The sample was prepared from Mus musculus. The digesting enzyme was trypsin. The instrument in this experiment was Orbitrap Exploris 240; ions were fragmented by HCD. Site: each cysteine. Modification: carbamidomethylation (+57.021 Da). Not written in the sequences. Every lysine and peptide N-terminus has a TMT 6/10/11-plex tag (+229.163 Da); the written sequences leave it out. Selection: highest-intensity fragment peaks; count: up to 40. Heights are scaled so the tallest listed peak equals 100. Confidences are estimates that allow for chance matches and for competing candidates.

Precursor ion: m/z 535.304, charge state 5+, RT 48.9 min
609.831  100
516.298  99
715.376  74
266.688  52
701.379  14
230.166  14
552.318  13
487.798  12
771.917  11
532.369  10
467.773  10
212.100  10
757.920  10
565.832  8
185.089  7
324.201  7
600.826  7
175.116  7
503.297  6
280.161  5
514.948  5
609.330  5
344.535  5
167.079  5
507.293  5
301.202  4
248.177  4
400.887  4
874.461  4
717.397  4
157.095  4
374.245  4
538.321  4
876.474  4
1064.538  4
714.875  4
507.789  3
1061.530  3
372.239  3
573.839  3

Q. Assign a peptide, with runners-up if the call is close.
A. AASGTKEDPNLVPSISN(+0.98)KR
Probability: 98%

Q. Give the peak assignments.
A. b8^2+ (609.831); b10^2+ (715.376); y2^2+ (266.688); intact tag (230.166); b7^2+ (552.318); b6^2+ (487.798); b11^2+ (771.917); y2 (532.369); y6^2+ (467.773); int PN (212.100); y8^2+ (565.832); int PS (185.089); y3^2+ (324.201); b8-H2O^2+ (600.826); y1 (175.116); y7^3+ (344.535); int PS-H2O (167.079); y7-H2O^2+ (507.293); b1 (301.202); y4-NH3 (717.397); int PS-CO (157.095); y7-NH3^2+ (507.789); b2 (372.239)

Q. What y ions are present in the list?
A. y1, y2, y3, y6, y7 and y8.

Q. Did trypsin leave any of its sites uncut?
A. 2, namely after K6 and K18.

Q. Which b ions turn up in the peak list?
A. b1, b2, b6, b7, b8, b10 and b11.